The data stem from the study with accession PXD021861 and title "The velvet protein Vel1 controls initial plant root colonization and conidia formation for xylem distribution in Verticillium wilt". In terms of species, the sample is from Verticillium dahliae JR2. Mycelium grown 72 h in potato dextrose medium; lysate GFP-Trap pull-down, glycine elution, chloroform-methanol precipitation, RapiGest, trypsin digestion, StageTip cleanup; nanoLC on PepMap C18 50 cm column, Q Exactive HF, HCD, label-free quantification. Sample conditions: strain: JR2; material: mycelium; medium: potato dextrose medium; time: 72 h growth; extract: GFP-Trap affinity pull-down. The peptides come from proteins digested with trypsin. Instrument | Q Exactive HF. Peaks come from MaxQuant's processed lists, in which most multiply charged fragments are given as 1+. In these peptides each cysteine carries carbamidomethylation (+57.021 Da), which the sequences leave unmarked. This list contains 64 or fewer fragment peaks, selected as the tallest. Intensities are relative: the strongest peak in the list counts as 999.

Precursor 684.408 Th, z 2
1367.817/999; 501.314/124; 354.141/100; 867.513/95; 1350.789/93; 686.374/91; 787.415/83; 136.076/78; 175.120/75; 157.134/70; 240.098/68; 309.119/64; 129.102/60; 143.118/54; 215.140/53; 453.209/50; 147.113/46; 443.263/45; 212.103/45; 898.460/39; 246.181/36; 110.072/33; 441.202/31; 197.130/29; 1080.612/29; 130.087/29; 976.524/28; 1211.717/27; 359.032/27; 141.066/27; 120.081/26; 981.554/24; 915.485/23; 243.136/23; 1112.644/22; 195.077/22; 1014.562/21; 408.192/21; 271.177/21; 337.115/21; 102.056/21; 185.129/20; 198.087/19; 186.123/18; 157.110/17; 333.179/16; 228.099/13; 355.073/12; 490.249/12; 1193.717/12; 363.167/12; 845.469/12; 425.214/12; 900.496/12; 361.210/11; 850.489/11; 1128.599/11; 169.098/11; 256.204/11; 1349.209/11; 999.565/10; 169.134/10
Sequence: RVLVIGGGDGGVLR
Confidence: very high, 99%
Modified residues: none
Elemental formula: C59H106N20O17
Calculated monoisotopic mass: 1366.8045 Da
Cleavages seen: 9 of 13
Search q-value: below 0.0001
From protein: PABS domain-containing protein (BJF96_g7138, A0A444S2T1)
Position in protein: 89-102
Species: Verticillium dahliae
Precursor neutral mass: 1366.801 Da
Ions assigned:
- 157.110: y1-H2O
- 175.120: y1
- 271.177: y2-NH3
- 501.314: y5
- 787.415: y9
- 850.489: b9-NH3
- 867.513: b9
- 900.496: y10
- 981.554: b11
- 999.565: y11
- 1080.612: b12
- 1112.644: y12
- 1193.717: b13
- 1211.717: y13
- 1367.817: parent